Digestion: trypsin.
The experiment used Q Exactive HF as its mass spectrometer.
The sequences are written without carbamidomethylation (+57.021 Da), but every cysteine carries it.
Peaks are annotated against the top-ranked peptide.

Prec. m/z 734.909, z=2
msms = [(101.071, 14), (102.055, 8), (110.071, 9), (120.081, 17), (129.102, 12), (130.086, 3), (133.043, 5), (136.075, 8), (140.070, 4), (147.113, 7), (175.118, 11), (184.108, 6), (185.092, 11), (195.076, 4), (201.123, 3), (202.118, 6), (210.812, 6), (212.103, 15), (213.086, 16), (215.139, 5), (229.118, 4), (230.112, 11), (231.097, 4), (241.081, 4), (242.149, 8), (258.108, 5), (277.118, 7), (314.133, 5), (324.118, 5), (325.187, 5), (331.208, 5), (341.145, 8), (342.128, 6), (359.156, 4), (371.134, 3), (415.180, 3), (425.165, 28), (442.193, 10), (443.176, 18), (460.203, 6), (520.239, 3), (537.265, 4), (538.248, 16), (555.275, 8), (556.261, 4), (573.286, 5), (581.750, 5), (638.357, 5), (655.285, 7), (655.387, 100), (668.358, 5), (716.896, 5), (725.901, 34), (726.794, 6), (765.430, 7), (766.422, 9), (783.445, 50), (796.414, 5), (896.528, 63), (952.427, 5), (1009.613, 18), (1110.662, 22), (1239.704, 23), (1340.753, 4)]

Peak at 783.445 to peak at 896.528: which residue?
The gap amounts to 113.083; the matching residue is leucine or isoleucine (L/I) at residue mass 113.084.

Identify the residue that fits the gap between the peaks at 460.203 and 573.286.
The observed gap, 113.083, agrees with the residue mass of leucine or isoleucine (L/I), 113.084.

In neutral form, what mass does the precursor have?
Take the m/z, subtract 1.00728, multiply what remains by 2, and you get 1467.803 Da.

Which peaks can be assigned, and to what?
655.387 y6 | 896.528 y8 | 783.445 y7 | 725.901 precursor-18(2+) | 1239.704 y11 | 1110.662 y10 | 443.176 b4-17 | 1009.613 y9 | 213.086 b2-17 | 212.103 b2-18 | 101.071 a1 | 175.118 y1 | 230.112 b2 | 442.193 b4-18 | 766.422 y7-17 | 555.275 b5-18 | 341.145 b3-18 | 102.055 E immonium | 242.149 int LQ | 460.203 b4 | 202.118 a2 | 342.128 b3-17 | 331.208 y3 | 796.414 b7-18 | 638.357 y6-17 | 215.139 int TL | 325.187 int PNI | 573.286 b5 | 668.358 b6-18 | 556.261 b5-17 | 231.097 int TE | 1340.753 y12 | 359.156 b3

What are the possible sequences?
QTETLLQPNIGVR [0.99]